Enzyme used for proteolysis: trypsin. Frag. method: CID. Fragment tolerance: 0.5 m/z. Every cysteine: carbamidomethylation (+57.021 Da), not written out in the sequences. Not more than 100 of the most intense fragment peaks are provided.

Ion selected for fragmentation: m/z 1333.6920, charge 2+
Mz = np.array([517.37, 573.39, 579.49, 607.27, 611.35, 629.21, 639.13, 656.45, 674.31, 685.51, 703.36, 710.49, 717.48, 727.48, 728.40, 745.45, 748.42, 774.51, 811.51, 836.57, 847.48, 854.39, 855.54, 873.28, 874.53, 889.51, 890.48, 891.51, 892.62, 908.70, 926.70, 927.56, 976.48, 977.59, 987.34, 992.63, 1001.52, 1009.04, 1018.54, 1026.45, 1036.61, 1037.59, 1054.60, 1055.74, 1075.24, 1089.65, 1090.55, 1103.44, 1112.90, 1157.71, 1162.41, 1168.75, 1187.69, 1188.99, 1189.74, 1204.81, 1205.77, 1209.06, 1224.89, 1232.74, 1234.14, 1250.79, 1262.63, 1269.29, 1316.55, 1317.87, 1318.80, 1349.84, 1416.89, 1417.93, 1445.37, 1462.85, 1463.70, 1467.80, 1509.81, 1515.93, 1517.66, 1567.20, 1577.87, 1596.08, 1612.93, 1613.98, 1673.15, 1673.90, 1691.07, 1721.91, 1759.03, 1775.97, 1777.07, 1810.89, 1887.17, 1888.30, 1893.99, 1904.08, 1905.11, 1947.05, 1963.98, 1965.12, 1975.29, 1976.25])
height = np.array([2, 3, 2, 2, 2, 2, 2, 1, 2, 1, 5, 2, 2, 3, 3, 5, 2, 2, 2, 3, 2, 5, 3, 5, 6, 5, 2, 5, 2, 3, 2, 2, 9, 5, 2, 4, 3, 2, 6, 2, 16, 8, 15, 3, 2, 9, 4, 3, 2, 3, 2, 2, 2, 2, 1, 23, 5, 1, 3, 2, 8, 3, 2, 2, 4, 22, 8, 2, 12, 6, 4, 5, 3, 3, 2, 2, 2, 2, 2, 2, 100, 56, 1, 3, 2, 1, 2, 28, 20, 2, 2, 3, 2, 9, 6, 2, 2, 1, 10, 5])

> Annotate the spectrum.
517.37 y(5); 703.36 y(7); 774.51 y(8); 889.51 y(9); 976.48 y(10); 1089.65 y(11); 1204.81 y(12); 1317.87 y(13); 1416.89 y(14); 1515.93 y(15); 1612.93 y(16); 1775.97 y(17); 1904.08 y(18); 1975.29 y(19); 891.51 b(8); 1054.60 b(9); 1250.79 b(11); 1462.85 b(13); 1577.87 b(14); 1691.07 b(15); 573.39 b(5)-H2O; 745.45 b(7)-H2O; 874.53 b(8)-NH3; 1036.61 b(9)-H2O; 1232.74 b(11)-H2O; 1673.90 b(15)-NH3; 1947.05 b(18)-NH3; 890.48 y(9) M+1; 892.62 b(8) M+1; 977.59 y(10) M+1; 1055.74 b(9) M+1; 1090.55 y(11) M+1; 1205.77 y(12) M+1; 1318.80 y(13) M+1; 1417.93 y(14) M+1; 1463.70 b(13) M+1; 1613.98 y(16) M+1; 1777.07 y(17) M+1; 1905.11 y(18) M+1; 1976.25 y(19) M+1

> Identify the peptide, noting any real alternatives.
TVGWFTAQYPVVLDISDADASAVIK
Match probability: 99%

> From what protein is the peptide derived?
Surfactin synthase subunit 2 (srfAB, Q04747), residues 3406 to 3430.

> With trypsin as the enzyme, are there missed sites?
Zero missed sites.

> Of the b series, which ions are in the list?
b8, b9, b11, b13, b14 and b15.

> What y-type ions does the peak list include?
y5, y7, y8, y9, y10, y11, y12, y13, y14, y15, y16, y17, y18 and y19.